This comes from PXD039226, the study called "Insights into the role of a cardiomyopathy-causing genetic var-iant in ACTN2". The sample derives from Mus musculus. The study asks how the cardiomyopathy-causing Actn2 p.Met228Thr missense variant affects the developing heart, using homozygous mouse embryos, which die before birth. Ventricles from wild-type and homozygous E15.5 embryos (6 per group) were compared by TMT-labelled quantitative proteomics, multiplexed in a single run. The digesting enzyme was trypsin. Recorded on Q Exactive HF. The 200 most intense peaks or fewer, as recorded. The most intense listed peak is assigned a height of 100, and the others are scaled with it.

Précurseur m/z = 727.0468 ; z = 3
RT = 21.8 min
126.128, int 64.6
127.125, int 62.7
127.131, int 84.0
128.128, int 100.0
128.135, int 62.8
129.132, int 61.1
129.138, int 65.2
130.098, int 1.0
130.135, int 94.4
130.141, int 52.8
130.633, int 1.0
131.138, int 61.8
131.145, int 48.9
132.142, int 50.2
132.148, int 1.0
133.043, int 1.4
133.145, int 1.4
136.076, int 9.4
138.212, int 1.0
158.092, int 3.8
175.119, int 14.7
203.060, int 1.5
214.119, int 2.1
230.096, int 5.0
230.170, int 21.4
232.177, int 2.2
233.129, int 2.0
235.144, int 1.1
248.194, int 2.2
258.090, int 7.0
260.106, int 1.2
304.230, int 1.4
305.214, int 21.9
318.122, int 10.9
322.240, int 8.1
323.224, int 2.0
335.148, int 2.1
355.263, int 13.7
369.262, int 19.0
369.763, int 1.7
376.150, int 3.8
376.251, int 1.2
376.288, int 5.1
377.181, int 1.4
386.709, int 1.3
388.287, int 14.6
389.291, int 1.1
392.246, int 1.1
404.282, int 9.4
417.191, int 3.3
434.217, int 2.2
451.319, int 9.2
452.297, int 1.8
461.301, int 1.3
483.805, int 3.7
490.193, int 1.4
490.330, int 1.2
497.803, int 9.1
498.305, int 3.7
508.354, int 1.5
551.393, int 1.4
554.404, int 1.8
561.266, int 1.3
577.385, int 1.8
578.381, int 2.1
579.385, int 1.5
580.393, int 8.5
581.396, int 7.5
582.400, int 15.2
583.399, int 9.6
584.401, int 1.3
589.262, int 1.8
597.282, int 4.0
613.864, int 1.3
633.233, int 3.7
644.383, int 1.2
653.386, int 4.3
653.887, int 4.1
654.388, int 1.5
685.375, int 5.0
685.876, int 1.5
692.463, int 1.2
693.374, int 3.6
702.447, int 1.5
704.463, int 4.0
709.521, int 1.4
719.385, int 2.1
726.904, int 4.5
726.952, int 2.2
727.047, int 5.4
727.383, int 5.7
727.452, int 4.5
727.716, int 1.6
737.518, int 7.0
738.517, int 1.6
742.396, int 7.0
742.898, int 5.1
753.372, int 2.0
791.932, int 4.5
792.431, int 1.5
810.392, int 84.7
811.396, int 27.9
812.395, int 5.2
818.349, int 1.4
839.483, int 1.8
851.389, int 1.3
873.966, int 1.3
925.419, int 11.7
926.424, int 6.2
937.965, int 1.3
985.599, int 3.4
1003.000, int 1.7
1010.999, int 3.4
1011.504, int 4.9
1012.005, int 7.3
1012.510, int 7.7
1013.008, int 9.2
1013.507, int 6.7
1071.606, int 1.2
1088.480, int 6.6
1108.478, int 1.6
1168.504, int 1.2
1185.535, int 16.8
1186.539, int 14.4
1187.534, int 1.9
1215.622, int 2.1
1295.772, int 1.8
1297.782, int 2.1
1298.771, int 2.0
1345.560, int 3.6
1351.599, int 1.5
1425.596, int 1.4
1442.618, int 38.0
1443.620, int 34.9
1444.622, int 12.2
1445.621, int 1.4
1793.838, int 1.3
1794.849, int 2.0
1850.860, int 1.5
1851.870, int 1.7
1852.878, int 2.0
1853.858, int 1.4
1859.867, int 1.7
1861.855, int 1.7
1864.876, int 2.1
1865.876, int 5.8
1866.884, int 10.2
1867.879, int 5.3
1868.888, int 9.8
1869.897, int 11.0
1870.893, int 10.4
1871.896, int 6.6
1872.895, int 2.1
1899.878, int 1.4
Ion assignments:
175.119: y1+
335.148: y2+
434.217: y3+
597.282: y4+
753.372: y6+
810.392: y7+
925.419: y8+
1088.480: y9+
1185.535: y10+
1345.560: y11+
1442.618: y12+
737.518: b1+
369.262: b1++
497.803: b3++
685.375: b6++
742.396: b8++
791.932: b9++
158.092: y1-NH3+
318.122: y2-NH3+
417.191: y3-NH3+
1168.504: y10-NH3+
1425.596: y12-NH3+
709.521: a1+
727.047: prec+++
214.119: int. GGV
230.096: int. PC(cam)-CO
258.090: int. PC(cam)
260.106: int. VC(cam)
376.150: int. PYD
377.181: int. GGVY
490.193: int. PYDGG
589.262: int. PYDGGV
633.233: int. PC(cam)PYD
133.043: imm. C(cam)
136.076: imm. Y
305.214: cleaved tag
126.128: reporter
127.125: reporter
127.131: reporter
128.128: reporter
128.135: reporter
129.132: reporter
129.138: reporter
130.135: reporter
130.141: reporter
131.138: reporter
131.145: reporter
132.142: reporter
132.148: reporter
133.145: reporter
369.763: b1++ 13C
498.305: b3++ 13C
685.876: b6++ 13C
727.383: prec+++ 13C
727.716: prec+++ 13C2
738.517: b1+ 13C
742.898: b8++ 13C
792.431: b9++ 13C
811.396: y7+ 13C
812.395: y7+ 13C2
926.424: y8+ 13C
1186.539: y10+ 13C
1187.534: y10+ 13C2
1443.620: y12+ 13C
1444.622: y12+ 13C2
1445.621: y12+ 13C3
Call: (tmtpro)-K(tmtpro)PC(cam)PYDGGVYVC(cam)R, confident
Molecular formula: C84[13C]14H153N21[15N]4O26S2
Theoretical neutral mass: 2178.1211 Da
Error: -1.2 ppm
Share of listed intensity explained: 79%
Bond coverage: 12 of 12
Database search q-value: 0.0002
Organism: Mus musculus
Neutral mass: 2178.119 Da
Residues whose order the peaks leave open: none